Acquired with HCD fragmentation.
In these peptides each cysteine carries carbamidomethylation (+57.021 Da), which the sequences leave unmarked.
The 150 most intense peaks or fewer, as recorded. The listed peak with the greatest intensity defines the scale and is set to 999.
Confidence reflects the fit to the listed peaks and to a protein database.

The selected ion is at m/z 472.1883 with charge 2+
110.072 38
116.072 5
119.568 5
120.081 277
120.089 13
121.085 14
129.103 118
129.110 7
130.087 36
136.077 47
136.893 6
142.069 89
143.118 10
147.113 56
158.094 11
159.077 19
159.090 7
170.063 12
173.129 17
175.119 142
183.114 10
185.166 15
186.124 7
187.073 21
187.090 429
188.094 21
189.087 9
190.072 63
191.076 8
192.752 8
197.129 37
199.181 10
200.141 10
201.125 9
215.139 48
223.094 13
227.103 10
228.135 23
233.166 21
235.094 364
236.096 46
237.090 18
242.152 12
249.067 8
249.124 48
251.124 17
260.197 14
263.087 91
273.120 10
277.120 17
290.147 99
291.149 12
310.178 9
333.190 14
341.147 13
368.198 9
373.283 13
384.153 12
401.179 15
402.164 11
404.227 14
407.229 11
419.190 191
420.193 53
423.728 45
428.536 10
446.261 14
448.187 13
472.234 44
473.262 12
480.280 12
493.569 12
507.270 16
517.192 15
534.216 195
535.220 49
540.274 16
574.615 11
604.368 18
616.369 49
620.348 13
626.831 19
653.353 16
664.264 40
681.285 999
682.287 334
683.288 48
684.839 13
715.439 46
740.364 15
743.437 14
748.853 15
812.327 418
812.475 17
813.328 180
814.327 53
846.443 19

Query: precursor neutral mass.
The expression (m/z − 1.00728) × 2 evaluates to 942.362 Da.

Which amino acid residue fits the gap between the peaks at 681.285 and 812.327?
Taking the difference yields 131.042, in agreement with methionine (M), residue mass 131.040.

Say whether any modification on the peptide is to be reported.
The answer is no.

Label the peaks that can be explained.
m/z 175.119: y1 +R
m/z 290.147: y2 +D
m/z 419.190: y3 +E
m/z 534.216: y4 +D
m/z 681.285: y5 +F
m/z 341.147: y5^2+
m/z 812.327: y6 +M
m/z 263.087: b2 +MM
m/z 158.094: y1-NH3
m/z 273.120: y2-NH3
m/z 401.179: y3-H2O
m/z 402.164: y3-NH3
m/z 517.192: y4-NH3
m/z 664.264: y5-NH3
m/z 235.094: a2
m/z 120.081: immonium F
m/z 121.085: immonium F 13C
m/z 236.096: a2 13C
m/z 291.149: y2 13C
m/z 420.193: y3 13C
m/z 535.220: y4 13C
m/z 682.287: y5 13C
m/z 683.288: y5 13C2
m/z 813.328: y6 13C
m/z 814.327: y6 13C2

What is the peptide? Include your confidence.
  MMFDEDR, 0.99

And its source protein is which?
Vascular endothelial growth factor D (VEGFD, O43915), residues 262 to 268.

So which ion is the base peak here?
It is y5 at m/z 681.285: the last 5 residues (FDEDR), charge 1+.

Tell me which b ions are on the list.
b2.